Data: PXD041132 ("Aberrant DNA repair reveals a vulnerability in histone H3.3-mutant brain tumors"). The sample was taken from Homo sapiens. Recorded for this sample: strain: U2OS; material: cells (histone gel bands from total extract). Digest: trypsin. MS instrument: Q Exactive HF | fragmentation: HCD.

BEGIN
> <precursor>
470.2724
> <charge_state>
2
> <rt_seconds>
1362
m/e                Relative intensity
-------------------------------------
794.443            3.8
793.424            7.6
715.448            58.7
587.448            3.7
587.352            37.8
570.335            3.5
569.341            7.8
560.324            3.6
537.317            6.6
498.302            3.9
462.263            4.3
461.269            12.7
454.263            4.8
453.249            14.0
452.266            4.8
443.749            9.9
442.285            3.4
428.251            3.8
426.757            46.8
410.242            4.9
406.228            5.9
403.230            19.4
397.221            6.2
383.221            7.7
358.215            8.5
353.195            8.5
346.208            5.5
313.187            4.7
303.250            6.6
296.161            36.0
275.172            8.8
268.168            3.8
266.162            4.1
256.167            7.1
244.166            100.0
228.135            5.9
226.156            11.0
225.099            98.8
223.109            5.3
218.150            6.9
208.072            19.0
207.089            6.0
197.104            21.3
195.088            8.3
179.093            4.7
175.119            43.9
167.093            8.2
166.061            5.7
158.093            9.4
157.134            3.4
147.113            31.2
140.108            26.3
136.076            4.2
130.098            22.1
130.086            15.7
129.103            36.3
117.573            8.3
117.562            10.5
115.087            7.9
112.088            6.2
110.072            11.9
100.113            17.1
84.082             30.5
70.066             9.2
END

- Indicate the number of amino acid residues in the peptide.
  It has 9 residues.

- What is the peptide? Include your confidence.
  SHKK(+56.03)GAGAK
Estimated confidence: fairly confident

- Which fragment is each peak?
  imm K-17 84.082, imm H 110.072, y(1)-18 129.103, y(1)-17 130.086, y(1) 147.113, a(2) 197.104, b(2)-18 207.089, y(2) 218.150, b(2) 225.099, HK internal 266.162, y(3) 275.172, K(+56.03)GA internal 313.187, y(4) 346.208, b(3) 353.195, b(8)^2 397.221, y(5) 403.230, y(8)^2 426.757, precursor-18^2 461.269, b(4) 537.317, y(6) 587.352, y(7) 715.448

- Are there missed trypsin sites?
  1, on the C-terminal side of K3.

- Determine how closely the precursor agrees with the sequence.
  The theoretical value, m/z 470.2722, yields a relative error of +0.5 ppm.